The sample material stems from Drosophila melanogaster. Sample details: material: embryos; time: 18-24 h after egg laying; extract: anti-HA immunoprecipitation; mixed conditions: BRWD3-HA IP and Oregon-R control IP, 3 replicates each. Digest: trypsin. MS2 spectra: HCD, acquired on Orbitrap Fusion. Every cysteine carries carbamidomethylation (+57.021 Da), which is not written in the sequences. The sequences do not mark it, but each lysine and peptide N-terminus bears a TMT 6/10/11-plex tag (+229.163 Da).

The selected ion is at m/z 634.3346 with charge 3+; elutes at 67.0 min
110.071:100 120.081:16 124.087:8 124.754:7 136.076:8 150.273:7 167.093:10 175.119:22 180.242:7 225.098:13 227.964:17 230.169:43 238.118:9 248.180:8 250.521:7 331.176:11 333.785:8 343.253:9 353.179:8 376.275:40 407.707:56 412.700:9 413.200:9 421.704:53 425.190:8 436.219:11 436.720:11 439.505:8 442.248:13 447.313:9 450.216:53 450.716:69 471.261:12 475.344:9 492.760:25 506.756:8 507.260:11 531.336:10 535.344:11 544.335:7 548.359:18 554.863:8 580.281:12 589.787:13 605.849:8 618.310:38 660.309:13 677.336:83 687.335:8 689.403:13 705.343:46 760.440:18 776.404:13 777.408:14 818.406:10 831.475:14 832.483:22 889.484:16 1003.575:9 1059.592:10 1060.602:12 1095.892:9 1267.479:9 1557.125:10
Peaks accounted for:
imm(H): 110.071
y7: 677.336
b6^2: 450.216
b5^2: 421.704
b4: 705.343
cleaved tag: 230.169
b3: 618.310
y1: 175.119
imm(F): 120.081
y9: 889.484
SH internal: 225.098
y8: 776.404
y7-NH3: 660.309
y6: 580.281
y11+i: 1060.602
y11: 1059.592
b1: 343.253
b5-H2O^2: 412.700
b4-H2O: 687.335
b7^2: 506.756
Shortlist:
#1 LCDSHGILVPGGFGSR (confidence 0.99)
Mods: only the fixed ones | Theoretical neutral mass: 1899.9828 Da | Mass error: -0.4 ppm | Backbone bonds with an ion: 10 of 15 | From protein: CTP synthase (Ctps, Q9VUL1) | Neutral mass: 1899.982 Da | Order taken from the database: C2-D3, G11-S15